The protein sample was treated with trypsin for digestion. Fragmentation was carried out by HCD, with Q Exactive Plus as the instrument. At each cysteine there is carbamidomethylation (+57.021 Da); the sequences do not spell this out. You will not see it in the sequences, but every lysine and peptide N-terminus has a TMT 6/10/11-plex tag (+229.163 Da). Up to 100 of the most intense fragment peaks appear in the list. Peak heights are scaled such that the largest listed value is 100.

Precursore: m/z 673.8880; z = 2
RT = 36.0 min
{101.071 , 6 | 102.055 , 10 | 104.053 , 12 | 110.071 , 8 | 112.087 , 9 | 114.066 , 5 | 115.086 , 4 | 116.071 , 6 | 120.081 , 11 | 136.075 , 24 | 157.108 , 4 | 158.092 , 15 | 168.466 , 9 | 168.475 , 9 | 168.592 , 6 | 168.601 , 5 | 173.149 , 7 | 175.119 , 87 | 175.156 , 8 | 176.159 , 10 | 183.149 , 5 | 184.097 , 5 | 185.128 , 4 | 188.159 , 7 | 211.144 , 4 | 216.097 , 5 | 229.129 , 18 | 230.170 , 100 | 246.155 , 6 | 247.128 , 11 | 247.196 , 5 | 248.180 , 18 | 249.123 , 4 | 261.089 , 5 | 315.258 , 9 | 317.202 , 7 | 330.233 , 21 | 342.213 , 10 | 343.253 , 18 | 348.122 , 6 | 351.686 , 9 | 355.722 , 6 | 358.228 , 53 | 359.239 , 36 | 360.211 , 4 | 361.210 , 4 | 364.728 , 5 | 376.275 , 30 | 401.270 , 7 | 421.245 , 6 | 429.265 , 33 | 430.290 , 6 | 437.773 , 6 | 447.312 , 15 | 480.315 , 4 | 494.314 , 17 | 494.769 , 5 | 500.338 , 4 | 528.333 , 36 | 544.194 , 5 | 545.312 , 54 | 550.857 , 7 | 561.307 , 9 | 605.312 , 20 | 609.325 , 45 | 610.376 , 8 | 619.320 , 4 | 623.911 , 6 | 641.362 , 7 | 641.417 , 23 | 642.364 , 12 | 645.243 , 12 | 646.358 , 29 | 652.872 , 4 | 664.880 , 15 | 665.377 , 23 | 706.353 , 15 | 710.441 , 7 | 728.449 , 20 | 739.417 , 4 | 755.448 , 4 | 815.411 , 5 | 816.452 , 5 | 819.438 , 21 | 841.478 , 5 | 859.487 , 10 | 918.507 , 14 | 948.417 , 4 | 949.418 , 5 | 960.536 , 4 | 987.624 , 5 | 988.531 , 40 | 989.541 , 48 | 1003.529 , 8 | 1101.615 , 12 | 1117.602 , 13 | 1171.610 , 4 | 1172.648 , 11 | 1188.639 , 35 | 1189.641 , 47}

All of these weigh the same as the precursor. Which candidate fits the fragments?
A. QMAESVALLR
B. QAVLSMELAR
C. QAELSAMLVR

The answer is QAVLSMELAR, option B.

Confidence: 0.99
Annotation: 175.12 y1+, 246.16 y2+, 359.24 y3+, 619.32 y5+, 706.35 y6+, 819.44 y7+, 918.51 y8+, 989.54 y9+, 358.23 b1+, 429.27 b2+, 528.33 b3+, 641.42 b4+, 728.45 b5+, 859.49 b6+, 988.53 b7+, 1101.62 b8+, 1172.65 b9+, 157.11 y1-H2O+, 158.09 y1-NH3+, 229.13 y2-NH3+, 342.21 y3-NH3+, 710.44 b5-H2O+, 841.48 b6-H2O+, 330.23 a1+, 401.27 a2+, 500.34 a3+, 960.54 a7+, 664.88 parent-H2O++, 665.38 parent-NH3++, 185.13 int. LA, 261.09 int. ME, 348.12 int. SME, 101.07 Imm-Q, 102.06 Imm-E, 104.05 Imm-M, 112.09 Imm-R-NH3, 230.17 whole tag